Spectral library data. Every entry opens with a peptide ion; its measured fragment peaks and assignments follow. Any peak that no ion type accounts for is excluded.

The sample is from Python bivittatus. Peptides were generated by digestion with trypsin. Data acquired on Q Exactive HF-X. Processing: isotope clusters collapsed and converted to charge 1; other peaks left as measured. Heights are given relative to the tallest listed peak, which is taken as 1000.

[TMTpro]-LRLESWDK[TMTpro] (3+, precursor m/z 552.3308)
{1654.978, 1000} "p", {1204.665, 665} "b7", {451.320, 383} "y1", {566.347, 274} "y2", {159.092, 272} "imm(W)"
{557.373, 195} "b2-NH3", {305.214, 186} "whole tag", {670.458, 141} "b3-NH3", {816.526, 141} "b4", {839.458, 118} "y4"
{1061.642, 114} "a6", {799.499, 110} "b4-NH3", {574.399, 104} "b2", {418.298, 99} "b1", {788.531, 96} "a4"
{886.532, 90} "b5-NH3", {752.425, 79} "y3", {903.561, 57} "b5", {875.563, 54} "a5", {1089.636, 51} "b6"
{735.399, 43} "y3-NH3"
Confidence in the match: 99%

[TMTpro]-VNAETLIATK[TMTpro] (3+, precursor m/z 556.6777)
{801.443, 1000} "b5-H2O", {819.453, 952} "b5", {623.405, 673} "y3", {552.368, 634} "y2", {718.405, 551} "b4"
{451.320, 487} "y1", {589.363, 442} "b3", {932.537, 314} "b6", {518.326, 277} "b2", {605.394, 259} "y3-H2O"
{914.527, 199} "b6-H2O", {404.283, 184} "b1", {736.489, 174} "y4", {305.214, 97} "whole tag", {718.476, 96} "y4-H2O"
{904.543, 51} "a6", {791.458, 50} "a5", {199.181, 48} "int. LI-CO", {690.411, 42} "a4", {185.129, 41} "int. IA"
{561.368, 39} "a3", {157.134, 39} "int. IA-CO", {187.144, 38} "int. TL-CO", {376.288, 35} "a1", {215.139, 32} "int. TL"
{534.357, 28} "y2-H2O", {173.092, 26} "int. AT", {201.087, 21} "int. AE", {227.175, 20} "int. LI"
Confidence in the match: 99%